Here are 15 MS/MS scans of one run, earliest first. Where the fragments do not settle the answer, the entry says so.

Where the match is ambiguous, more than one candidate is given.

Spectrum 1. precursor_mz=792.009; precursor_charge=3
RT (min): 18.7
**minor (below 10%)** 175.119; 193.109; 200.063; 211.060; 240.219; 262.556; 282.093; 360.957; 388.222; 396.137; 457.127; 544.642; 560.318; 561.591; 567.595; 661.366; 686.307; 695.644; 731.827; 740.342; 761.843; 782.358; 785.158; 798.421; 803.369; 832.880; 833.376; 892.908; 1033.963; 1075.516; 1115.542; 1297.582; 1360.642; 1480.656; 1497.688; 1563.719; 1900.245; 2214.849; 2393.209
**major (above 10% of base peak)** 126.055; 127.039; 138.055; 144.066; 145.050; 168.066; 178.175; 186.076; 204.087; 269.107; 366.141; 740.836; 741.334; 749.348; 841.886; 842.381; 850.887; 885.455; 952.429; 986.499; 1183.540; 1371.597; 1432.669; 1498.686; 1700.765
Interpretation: HMNETSHTQGSLR carrying about 876 Da of N-glycan of unsettled composition
Reliability: good
Alternative assignments: none
Peaks accounted for: 175.119 = y1; 560.318 = y5; 661.366 = y6; 798.421 = y7; 885.455 = y8; 986.499 = y9; 1115.542 = y10; 1360.642 = y12; 269.107 = b2; 138.055 = oxonium HexNAc fragment; 144.066 = oxonium HexNAc fragment; 168.066 = oxonium HexNAc-2H2O; 186.076 = oxonium HexNAc-H2O; 204.087 = oxonium HexNAc; 366.141 = oxonium HexHexNAc; 567.595 = Y1+++; 749.348 = Y0++; 850.887 = Y1++; 952.429 = Y2++; 1497.688 = Y0; 1700.765 = Y1; 1498.686 = Y0 M+1

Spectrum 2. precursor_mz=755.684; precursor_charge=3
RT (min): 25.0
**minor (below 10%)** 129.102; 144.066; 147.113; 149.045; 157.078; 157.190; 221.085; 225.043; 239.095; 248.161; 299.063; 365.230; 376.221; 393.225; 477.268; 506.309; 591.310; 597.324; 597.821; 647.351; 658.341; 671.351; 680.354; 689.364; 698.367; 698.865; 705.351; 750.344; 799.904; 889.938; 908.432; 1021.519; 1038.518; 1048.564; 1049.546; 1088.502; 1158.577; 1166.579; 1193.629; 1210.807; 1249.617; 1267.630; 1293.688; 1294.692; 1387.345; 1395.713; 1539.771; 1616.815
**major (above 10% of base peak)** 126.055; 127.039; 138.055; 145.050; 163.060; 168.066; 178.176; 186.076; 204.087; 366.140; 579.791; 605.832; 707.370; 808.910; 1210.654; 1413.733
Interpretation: VGVHIN[Glycan:HexNAc2Hex4]NTQTK
Reliability: good
Alternative assignments: none
Intensity explained: 65%
Peaks accounted for: 147.113 = y1; 248.161 = y2; 376.221 = y3; 477.268 = y4; 591.310 = y5; 705.351 = y6; 393.225 = b4; 506.309 = b5; 129.102 = a2; 365.230 = a4; 138.055 = oxonium HexNAc fragment; 144.066 = oxonium HexNAc fragment; 168.066 = oxonium HexNAc-2H2O; 186.076 = oxonium HexNAc-H2O; 204.087 = oxonium HexNAc; 366.140 = oxonium HexHexNAc; 605.832 = Y0++; 707.370 = Y1++; 808.910 = Y2++; 889.938 = Y3++; 1210.654 = Y0; 1413.733 = Y1; 1616.815 = Y2

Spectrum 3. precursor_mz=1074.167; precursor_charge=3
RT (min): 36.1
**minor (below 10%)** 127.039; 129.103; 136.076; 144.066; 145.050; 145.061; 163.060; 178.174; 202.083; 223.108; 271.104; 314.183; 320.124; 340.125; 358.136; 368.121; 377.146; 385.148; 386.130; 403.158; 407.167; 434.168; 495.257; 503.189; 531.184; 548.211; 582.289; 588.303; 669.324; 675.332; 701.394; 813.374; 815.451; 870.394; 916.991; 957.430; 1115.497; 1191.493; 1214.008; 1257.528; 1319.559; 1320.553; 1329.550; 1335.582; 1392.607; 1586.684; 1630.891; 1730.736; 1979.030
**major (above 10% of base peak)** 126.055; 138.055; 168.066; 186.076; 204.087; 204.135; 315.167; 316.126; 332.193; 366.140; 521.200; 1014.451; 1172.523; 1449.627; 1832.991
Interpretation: no reliable match

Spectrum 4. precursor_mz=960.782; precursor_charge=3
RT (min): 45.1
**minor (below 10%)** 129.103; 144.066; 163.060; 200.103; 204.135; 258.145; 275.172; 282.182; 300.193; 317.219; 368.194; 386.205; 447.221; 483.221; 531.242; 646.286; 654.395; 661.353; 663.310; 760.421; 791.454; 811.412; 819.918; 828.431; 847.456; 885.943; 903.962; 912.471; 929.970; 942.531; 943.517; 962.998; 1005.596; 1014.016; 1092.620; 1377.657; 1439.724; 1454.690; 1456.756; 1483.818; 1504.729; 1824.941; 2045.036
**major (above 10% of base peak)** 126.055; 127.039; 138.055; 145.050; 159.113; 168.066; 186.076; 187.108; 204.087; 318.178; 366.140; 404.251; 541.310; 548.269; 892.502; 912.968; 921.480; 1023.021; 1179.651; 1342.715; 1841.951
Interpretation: SVAQNYSSITHLHSIGK, glycosylated (about 1038 Da of glycan, composition uncertain)
Reliability: good
Alternative assignments: none
Peaks accounted for: 204.135 = y2; 317.219 = y3; 159.113 = y3++; 404.251 = y4; 541.310 = y5; 654.395 = y6; 791.454 = y7; 892.502 = y8; 1092.620 = y10; 1179.651 = y11; 1342.715 = y12; 1456.756 = y13; 828.431 = y15++; 187.108 = b2; 258.145 = b3; 386.205 = b4; 663.310 = b6; 819.918 = b15++; 129.103 = y1-H2O; 300.193 = y3-NH3; 1439.724 = y13-NH3; 368.194 = b4-H2O; 483.221 = b5-NH3; 646.286 = b6-NH3; 138.055 = oxonium HexNAc fragment; 144.066 = oxonium HexNAc fragment; 168.066 = oxonium HexNAc-2H2O; 186.076 = oxonium HexNAc-H2O; 204.087 = oxonium HexNAc; 366.140 = oxonium HexHexNAc; 921.480 = Y0++; 1023.021 = Y1++; 1841.951 = Y0; 2045.036 = Y1; 200.103 = int AQ

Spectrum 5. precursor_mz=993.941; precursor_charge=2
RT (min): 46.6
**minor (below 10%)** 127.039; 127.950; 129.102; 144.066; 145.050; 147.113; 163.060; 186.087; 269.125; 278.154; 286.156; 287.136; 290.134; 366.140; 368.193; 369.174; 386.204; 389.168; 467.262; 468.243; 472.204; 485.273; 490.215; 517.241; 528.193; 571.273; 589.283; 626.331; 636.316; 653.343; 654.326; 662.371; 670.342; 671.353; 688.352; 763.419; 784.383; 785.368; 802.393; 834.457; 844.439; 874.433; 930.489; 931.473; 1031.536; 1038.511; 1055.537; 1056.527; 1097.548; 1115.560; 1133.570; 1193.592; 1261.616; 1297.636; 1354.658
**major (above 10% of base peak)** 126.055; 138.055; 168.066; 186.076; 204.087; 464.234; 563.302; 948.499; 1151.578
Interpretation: N[Glycan:HexNAc2Hex3Fuc1]ATVVWMK
Reliability: good
Alternative assignments: none
Intensity explained: 83%
Peaks accounted for: 147.113 = y1; 278.154 = y2; 464.234 = y3; 563.302 = y4; 662.371 = y5; 763.419 = y6; 834.457 = y7; 186.087 = b2; 287.136 = b3; 386.204 = b4; 485.273 = b5; 671.353 = b6; 802.393 = b7; 129.102 = y1-H2O; 269.125 = b3-H2O; 368.193 = b4-H2O; 369.174 = b4-NH3; 467.262 = b5-H2O; 468.243 = b5-NH3; 653.343 = b6-H2O; 654.326 = b6-NH3; 784.383 = b7-H2O; 785.368 = b7-NH3; 138.055 = oxonium HexNAc fragment; 144.066 = oxonium HexNAc fragment; 168.066 = oxonium HexNAc-2H2O; 186.076 = oxonium HexNAc-H2O; 204.087 = oxonium HexNAc; 366.140 = oxonium HexHexNAc; 528.193 = oxonium Hex2HexNAc; 948.499 = Y0; 1151.578 = Y1; 1297.636 = Y1+Fuc; 1354.658 = Y2; 286.156 = int VW

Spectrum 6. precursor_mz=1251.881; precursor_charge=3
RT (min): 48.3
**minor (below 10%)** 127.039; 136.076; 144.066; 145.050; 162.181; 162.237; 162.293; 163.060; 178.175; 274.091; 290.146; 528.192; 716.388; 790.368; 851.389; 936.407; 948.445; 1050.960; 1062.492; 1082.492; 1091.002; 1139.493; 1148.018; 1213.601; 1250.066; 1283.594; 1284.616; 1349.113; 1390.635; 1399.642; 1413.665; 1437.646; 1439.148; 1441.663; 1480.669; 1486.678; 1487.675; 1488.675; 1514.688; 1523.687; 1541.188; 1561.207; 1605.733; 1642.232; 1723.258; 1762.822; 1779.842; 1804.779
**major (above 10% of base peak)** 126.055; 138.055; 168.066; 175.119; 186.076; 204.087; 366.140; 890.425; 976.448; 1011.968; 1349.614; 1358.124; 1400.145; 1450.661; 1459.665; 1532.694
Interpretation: IGSYN[Glycan:HexNAc2Hex3Fuc1]GTAGDSLSYHQGRPFSTEDR
Reliability: good
Alternative assignments: none
Intensity explained: 73%
Peaks accounted for: 175.119 = y1; 290.146 = y2; 851.389 = y7; 790.368 = y13++; 1779.842 = y15; 890.425 = y15++; 976.448 = y17++; 1011.968 = y18++; 1062.492 = y19++; 1091.002 = y20++; 1148.018 = y21++; 936.407 = b10; 1523.687 = b15; 1762.822 = y15-NH3; 1082.492 = y20-NH3++; 138.055 = oxonium HexNAc fragment; 144.066 = oxonium HexNAc fragment; 168.066 = oxonium HexNAc-2H2O; 186.076 = oxonium HexNAc-H2O; 204.087 = oxonium HexNAc; 366.140 = oxonium HexHexNAc; 528.192 = oxonium Hex2HexNAc; 1358.124 = Y0++; 1459.665 = Y1++; 1532.694 = Y1+Fuc++; 1561.207 = Y2++; 1642.232 = Y3++; 1723.258 = Y4++; 136.076 = imm. Y

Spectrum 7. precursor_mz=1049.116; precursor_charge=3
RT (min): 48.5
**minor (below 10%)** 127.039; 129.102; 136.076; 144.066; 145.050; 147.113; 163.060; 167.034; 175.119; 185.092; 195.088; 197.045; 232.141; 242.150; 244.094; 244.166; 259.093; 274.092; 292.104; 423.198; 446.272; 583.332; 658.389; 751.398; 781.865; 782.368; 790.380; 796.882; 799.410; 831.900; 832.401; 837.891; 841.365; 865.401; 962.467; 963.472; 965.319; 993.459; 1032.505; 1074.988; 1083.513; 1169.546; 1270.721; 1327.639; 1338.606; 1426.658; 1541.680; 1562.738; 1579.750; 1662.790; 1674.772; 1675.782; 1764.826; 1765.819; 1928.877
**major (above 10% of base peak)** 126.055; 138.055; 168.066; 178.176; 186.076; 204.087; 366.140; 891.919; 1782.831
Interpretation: IQDFNYTDHTLGR carrying about 1566 Da of N-glycan of unsettled composition
Reliability: good
Alternative assignments: none
Peaks accounted for: 175.119 = y1; 232.141 = y2; 446.272 = y4; 583.332 = y5; 799.410 = y7; 962.467 = y8; 1338.606 = y11; 242.150 = b2; 138.055 = oxonium HexNAc fragment; 144.066 = oxonium HexNAc fragment; 168.066 = oxonium HexNAc-2H2O; 186.076 = oxonium HexNAc-H2O; 204.087 = oxonium HexNAc; 366.140 = oxonium HexHexNAc; 790.380 = Y0++; 891.919 = Y1++; 993.459 = Y2++; 1579.750 = Y0; 1782.831 = Y1; 1928.877 = Y1+Fuc; 244.094 = int QD; 136.076 = imm. Y; 963.472 = y8 M+1

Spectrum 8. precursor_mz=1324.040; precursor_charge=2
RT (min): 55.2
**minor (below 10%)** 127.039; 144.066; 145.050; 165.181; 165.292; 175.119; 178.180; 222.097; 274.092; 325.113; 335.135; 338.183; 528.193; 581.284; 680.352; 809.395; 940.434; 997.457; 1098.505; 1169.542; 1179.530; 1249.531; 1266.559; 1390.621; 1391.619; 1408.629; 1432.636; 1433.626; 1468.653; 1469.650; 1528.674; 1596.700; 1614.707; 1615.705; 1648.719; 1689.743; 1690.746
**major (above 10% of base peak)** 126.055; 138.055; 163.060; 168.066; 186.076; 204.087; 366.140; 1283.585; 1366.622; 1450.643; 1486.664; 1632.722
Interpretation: N[Glycan:HexNAc2Hex5Fuc1]ATGMEVGWYR isolated at M+1
Reliability: good
Alternative assignments: none
Intensity explained: 76%
Peaks accounted for: 175.119 = y1; 338.183 = y2; 581.284 = y4; 680.352 = y5; 809.395 = y6; 940.434 = y7; 997.457 = y8; 1098.505 = y9; 1169.542 = y10; 138.055 = oxonium HexNAc fragment; 144.066 = oxonium HexNAc fragment; 168.066 = oxonium HexNAc-2H2O; 186.076 = oxonium HexNAc-H2O; 204.087 = oxonium HexNAc; 366.140 = oxonium HexHexNAc; 528.193 = oxonium Hex2HexNAc; 1283.585 = Y0; 1486.664 = Y1; 1632.722 = Y1+Fuc; 1689.743 = Y2; 1690.746 = Y2 M+1

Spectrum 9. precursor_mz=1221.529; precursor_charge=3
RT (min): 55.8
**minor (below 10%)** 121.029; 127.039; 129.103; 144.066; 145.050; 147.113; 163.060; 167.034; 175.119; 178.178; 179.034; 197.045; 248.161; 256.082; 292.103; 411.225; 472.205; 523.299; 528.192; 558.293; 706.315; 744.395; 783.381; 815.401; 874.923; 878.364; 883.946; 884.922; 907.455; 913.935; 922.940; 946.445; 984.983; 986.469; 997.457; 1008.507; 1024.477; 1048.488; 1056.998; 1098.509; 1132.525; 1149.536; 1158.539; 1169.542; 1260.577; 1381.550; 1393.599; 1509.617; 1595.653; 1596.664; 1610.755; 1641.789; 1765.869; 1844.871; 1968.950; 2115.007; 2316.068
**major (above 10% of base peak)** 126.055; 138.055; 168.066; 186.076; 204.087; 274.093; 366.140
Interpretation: TPASDPHGDNLTYSVFYTK plus an N-glycan near 1550 Da; its composition is open
Reliability: good
Alternative assignments: none
Peaks accounted for: 147.113 = y1; 248.161 = y2; 411.225 = y3; 558.293 = y4; 744.395 = y6; 907.455 = y7; 1008.507 = y8; 1641.789 = y14; 472.205 = b5; 706.315 = b7; 878.364 = b9; 129.103 = y1-H2O; 138.055 = oxonium HexNAc fragment; 144.066 = oxonium HexNAc fragment; 168.066 = oxonium HexNAc-2H2O; 186.076 = oxonium HexNAc-H2O; 204.087 = oxonium HexNAc; 366.140 = oxonium HexHexNAc; 528.192 = oxonium Hex2HexNAc; 1056.998 = Y0++; 1158.539 = Y1++; 2316.068 = Y1

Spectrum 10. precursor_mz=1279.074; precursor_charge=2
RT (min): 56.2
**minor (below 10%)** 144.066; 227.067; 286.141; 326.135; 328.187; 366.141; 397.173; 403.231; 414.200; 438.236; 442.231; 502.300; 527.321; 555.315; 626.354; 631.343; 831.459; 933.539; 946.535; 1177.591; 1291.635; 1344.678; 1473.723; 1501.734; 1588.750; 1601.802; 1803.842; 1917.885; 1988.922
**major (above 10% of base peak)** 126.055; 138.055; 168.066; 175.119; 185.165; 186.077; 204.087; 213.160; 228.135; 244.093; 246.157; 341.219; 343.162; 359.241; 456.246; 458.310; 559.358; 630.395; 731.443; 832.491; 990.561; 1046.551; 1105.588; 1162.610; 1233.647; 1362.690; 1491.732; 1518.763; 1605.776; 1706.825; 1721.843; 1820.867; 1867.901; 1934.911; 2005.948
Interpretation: VQN[Glycan:HexNAc2Hex3Fuc1]MSQSIEVLDR
Reliability: good
Alternative assignments: none
Intensity explained: 33%
Peaks accounted for: 175.119 = y1; 403.231 = y3; 502.300 = y4; 631.343 = y5; 831.459 = y7; 1046.551 = y9; 1177.591 = y10; 1291.635 = y11; 228.135 = b2; 138.055 = oxonium HexNAc fragment; 144.066 = oxonium HexNAc fragment; 168.066 = oxonium HexNAc-2H2O; 186.077 = oxonium HexNAc-H2O; 204.087 = oxonium HexNAc; 366.141 = oxonium HexHexNAc; 1518.763 = Y0; 1721.843 = Y1; 1867.901 = Y1+Fuc; 328.187 = int VLD

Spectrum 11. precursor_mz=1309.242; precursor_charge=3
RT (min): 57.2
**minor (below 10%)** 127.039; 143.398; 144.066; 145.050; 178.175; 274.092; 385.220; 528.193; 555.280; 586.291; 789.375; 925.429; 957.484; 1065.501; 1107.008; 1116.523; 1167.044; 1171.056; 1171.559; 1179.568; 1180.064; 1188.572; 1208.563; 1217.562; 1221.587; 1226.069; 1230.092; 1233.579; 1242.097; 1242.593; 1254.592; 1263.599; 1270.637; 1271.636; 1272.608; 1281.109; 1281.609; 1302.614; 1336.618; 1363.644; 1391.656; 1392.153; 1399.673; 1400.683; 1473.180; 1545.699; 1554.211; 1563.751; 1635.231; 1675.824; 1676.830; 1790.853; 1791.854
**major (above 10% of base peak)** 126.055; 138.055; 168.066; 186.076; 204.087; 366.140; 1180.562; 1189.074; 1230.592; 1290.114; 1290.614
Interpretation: HNFRPGTDFVVEYIDSN[Glycan:HexNAc3Hex4NeuAc1]HTK isolated at M+1
Reliability: good
Alternative assignments: none
Intensity explained: 69%
Peaks accounted for: 385.220 = y3; 586.291 = y5; 555.280 = b4; 925.429 = b8; 1171.559 = b10; 1270.637 = b11; 1399.673 = b12; 1675.824 = b14; 1790.853 = b15; 1107.008 = b19-NH3++; 138.055 = oxonium HexNAc fragment; 144.066 = oxonium HexNAc fragment; 168.066 = oxonium HexNAc-2H2O; 186.076 = oxonium HexNAc-H2O; 204.087 = oxonium HexNAc; 274.092 = oxonium NeuAc-H2O; 366.140 = oxonium HexHexNAc; 528.193 = oxonium Hex2HexNAc; 1290.114 = Y1++; 1391.656 = Y2++; 1271.636 = b11 M+1; 1290.614 = Y1++ M+1; 1392.153 = Y2++ M+1; 1400.683 = b12 M+1; 1676.830 = b14 M+1; 1791.854 = b15 M+1

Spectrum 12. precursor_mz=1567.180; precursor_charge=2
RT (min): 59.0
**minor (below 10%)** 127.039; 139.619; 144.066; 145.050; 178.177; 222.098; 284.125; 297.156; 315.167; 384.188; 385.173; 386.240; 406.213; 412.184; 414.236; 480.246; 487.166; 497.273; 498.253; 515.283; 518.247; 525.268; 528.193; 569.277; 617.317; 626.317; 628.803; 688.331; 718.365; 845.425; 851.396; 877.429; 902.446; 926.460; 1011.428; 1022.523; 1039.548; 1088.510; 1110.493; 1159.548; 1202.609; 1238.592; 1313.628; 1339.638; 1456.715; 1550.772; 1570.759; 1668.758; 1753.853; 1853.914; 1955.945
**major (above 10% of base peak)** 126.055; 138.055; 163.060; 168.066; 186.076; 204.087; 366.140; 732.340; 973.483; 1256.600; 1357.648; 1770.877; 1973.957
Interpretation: ISNVTPADAGIYYC[Carbamidomethyl]VK plus an N-glycan near 1362 Da; its composition is open
Reliability: good
Alternative assignments: none
Peaks accounted for: 406.213 = y3; 569.277 = y4; 732.340 = y5; 845.425 = y6; 902.446 = y7; 973.483 = y8; 1088.510 = y9; 1159.548 = y10; 1256.600 = y11; 628.803 = y11++; 1357.648 = y12; 1456.715 = y13; 1570.759 = y14; 315.167 = b3; 414.236 = b4; 515.283 = b5; 926.460 = b10; 1039.548 = b11; 1202.609 = b12; 1238.592 = y11-H2O; 1339.638 = y12-H2O; 297.156 = b3-H2O; 497.273 = b5-H2O; 498.253 = b5-NH3; 1022.523 = b11-NH3; 386.240 = a4; 138.055 = oxonium HexNAc fragment; 144.066 = oxonium HexNAc fragment; 168.066 = oxonium HexNAc-2H2O; 186.076 = oxonium HexNAc-H2O; 204.087 = oxonium HexNAc; 366.140 = oxonium HexHexNAc; 528.193 = oxonium Hex2HexNAc; 1770.877 = Y0; 1973.957 = Y1; 284.125 = int PAD; 385.173 = int TPAD; 412.184 = int PADAG; 487.166 = int YYC[Carbamidomethyl]; 525.268 = int PADAGI

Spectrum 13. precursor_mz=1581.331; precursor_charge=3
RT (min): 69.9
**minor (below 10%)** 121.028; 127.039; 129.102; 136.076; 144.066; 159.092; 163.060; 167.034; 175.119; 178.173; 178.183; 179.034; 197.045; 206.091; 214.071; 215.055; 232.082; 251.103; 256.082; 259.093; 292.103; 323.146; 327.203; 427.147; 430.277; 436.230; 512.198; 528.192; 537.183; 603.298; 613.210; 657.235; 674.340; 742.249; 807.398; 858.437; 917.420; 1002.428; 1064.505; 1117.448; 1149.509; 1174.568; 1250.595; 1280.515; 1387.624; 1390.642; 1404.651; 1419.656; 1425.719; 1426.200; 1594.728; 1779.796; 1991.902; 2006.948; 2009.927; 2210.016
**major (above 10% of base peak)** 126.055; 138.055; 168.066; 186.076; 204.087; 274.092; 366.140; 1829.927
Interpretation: AVISMLNETMNEAPEETK plus an N-glycan near 2733 Da; its composition is open, taking the precursor as the M+2 isotope peak
Reliability: good
Alternative assignments: none
Peaks accounted for: 603.298 = y5; 674.340 = y6; 917.420 = y8; 1149.509 = y10; 858.437 = b8; 1404.651 = b13; 129.102 = y1-H2O; 1387.624 = b13-NH3; 138.055 = oxonium HexNAc fragment; 144.066 = oxonium HexNAc fragment; 168.066 = oxonium HexNAc-2H2O; 186.076 = oxonium HexNAc-H2O; 204.087 = oxonium HexNAc; 274.092 = oxonium NeuAc-H2O; 292.103 = oxonium NeuAc; 366.140 = oxonium HexHexNAc; 512.198 = oxonium HexHexNAcFuc; 528.192 = oxonium Hex2HexNAc; 657.235 = oxonium HexHexNAcNeuAc; 2006.948 = Y0; 2210.016 = Y1; 259.093 = int EE

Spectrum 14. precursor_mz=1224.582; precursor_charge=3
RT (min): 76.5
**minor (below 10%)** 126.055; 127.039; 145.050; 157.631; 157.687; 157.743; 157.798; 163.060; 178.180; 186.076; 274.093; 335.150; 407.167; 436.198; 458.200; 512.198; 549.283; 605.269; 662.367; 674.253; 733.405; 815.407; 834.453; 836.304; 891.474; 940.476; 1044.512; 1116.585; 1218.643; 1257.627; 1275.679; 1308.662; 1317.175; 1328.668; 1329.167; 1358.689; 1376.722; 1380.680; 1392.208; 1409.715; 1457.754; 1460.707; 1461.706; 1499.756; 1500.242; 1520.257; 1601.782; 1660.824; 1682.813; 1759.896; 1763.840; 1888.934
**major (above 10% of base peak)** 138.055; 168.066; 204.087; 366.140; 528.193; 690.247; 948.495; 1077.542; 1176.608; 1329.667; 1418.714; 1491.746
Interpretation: GSQGQFPLTQN[Glycan:HexNAc2Hex3Fuc1]VTVVEGGTAILTC[Carbamidomethyl]R
Reliability: good
Alternative assignments: none
Intensity explained: 77%
Peaks accounted for: 335.150 = y2; 436.198 = y3; 549.283 = y4; 662.367 = y5; 733.405 = y6; 834.453 = y7; 891.474 = y8; 948.495 = y9; 1077.542 = y10; 1176.608 = y11; 1275.679 = y12; 1376.722 = y13; 458.200 = b5; 605.269 = b6; 815.407 = b8; 1044.512 = b10; 1257.627 = b12; 1457.754 = b14; 138.055 = oxonium HexNAc fragment; 168.066 = oxonium HexNAc-2H2O; 186.076 = oxonium HexNAc-H2O; 204.087 = oxonium HexNAc; 366.140 = oxonium HexHexNAc; 512.198 = oxonium HexHexNAcFuc; 528.193 = oxonium Hex2HexNAc; 1317.175 = Y0++; 1418.714 = Y1++; 1491.746 = Y1+Fuc++; 1520.257 = Y2++

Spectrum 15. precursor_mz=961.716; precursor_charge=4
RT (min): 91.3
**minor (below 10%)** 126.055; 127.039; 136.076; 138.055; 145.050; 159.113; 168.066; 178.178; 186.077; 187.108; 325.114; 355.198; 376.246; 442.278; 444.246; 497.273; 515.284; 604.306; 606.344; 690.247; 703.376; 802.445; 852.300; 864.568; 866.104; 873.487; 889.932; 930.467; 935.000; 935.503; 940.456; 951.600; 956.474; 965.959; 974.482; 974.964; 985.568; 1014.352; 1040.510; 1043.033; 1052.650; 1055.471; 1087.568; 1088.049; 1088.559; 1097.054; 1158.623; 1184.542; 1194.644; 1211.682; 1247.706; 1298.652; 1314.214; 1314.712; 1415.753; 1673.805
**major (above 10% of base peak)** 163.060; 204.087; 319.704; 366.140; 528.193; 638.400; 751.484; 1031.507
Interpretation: SVSVAAGDSTVLN[Glycan:HexNAc2Hex5]C[Carbamidomethyl]TLTSLLPVGPIR
Reliability: good
Alternative assignments: none
Intensity explained: 68%
Peaks accounted for: 442.278 = y4; 638.400 = y6; 319.704 = y6++; 751.484 = y7; 376.246 = y7++; 864.568 = y8; 951.600 = y9; 1052.650 = y10; 187.108 = b2; 444.246 = b5; 515.284 = b6; 974.482 = b11; 1087.568 = b12; 355.198 = b4-H2O; 497.273 = b6-H2O; 956.474 = b11-H2O; 159.113 = a2; 138.055 = oxonium HexNAc fragment; 168.066 = oxonium HexNAc-2H2O; 186.077 = oxonium HexNAc-H2O; 204.087 = oxonium HexNAc; 366.140 = oxonium HexHexNAc; 528.193 = oxonium Hex2HexNAc; 1314.214 = Y0++; 1415.753 = Y1++; 1314.712 = Y0++ M+1

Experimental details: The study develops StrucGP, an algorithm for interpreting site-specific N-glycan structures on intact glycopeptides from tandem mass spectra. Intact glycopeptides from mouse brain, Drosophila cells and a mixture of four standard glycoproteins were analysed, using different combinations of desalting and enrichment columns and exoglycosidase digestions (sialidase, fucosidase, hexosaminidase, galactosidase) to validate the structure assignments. Proteins reduced (DTT), alkylated (iodoacetamide), trypsin digested twice, desalted on C18/HLB; intact glycopeptides enriched by Oasis MAX and/or ZIC-HILIC in different orders; some treated with exoglycosidases; LC-MS/MS on Orbitrap Fusion Lumos with stepped collision energy. The sample: organism: Mus musculus; material: brain; treatment: hexosaminidase. The protease here was trypsin. Run on Orbitrap Fusion Lumos, fragmented with HCD.